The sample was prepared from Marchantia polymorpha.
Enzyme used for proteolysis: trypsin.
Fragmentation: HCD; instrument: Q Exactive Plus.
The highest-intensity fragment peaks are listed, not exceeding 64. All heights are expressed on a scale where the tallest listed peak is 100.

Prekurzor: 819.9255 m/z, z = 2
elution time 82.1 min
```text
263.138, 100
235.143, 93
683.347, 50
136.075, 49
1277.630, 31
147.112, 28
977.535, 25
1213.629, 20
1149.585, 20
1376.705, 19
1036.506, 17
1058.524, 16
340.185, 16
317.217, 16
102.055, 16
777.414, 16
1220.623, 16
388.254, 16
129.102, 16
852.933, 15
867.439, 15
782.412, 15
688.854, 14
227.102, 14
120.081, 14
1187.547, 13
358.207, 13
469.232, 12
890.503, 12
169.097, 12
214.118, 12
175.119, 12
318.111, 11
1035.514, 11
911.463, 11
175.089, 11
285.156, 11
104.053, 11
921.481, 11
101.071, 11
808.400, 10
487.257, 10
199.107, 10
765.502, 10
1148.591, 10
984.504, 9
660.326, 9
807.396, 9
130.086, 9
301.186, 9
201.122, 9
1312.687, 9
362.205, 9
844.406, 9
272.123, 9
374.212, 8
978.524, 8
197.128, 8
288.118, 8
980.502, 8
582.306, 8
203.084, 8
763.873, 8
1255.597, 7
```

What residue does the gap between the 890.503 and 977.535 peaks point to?
The step is 87.032; serine (S) has residue mass 87.032 and matches it.

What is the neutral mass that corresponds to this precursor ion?
With 1.00728 as the proton mass, (m/z − 1.00728) × 2 = 1637.836 Da.

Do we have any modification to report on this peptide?
Yes, list oxidation on M9.

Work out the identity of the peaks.
147.112 y1 +K
317.217 y3 +GI
388.254 y4 +A
777.414 y7 +M(+15.99)EL
890.503 y8 +I
977.535 y9 +S
1220.623 y11 +DQ
1277.630 y12 +G
1376.705 y13 +V
688.854 y13^2
263.138 b2 +YV
362.205 b3 +V
129.102 y1-18
130.086 y1-17
844.406 b8-18
235.143 a2
201.122 SI internal
272.123 VGD internal
101.071 immonium Q
102.055 immonium E
104.053 immonium M
136.075 immonium Y

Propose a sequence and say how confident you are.
YVVGDQSIM(+15.99)ELAGIK
P(correct): 0.99

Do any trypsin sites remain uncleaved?
Zero missed sites.